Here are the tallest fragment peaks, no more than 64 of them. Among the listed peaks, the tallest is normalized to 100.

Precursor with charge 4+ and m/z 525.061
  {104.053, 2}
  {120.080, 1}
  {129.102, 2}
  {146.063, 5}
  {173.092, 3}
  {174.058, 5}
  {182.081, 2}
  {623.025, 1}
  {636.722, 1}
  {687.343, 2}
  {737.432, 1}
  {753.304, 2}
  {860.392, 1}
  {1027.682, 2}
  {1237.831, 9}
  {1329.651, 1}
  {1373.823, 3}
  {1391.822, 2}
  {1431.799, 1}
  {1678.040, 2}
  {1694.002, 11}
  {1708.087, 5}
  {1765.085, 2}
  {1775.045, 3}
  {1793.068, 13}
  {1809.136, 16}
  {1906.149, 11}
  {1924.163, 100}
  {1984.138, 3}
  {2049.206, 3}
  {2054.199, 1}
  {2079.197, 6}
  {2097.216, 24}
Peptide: [Acetyl]-MDTSRVQPIKLARVTKVL
Conf.: 0.90
Modifications: acetylation on the N-terminus; Molecular formula: C92H165N27O26S; Intensity explained: 73%; Bonds covered: 5 of 17; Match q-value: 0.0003; Order not shown by the fragments: S4-Q7, P8-K16, V17-L18
Peak annotations: 104.053 (immonium M), 146.063 (a1), 174.058 (b1), 623.025 (b16³⁺), 860.392 (b7), 1237.831 (y11), 1708.087 (y15), 1809.136 (y16), 1906.149 (y17-H2O), 1924.163 (y17), 2097.216 (parent)

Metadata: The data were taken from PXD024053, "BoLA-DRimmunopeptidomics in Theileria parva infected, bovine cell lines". The biological material was derived from Bos taurus. The peptides were analyzed without enzymatic digestion.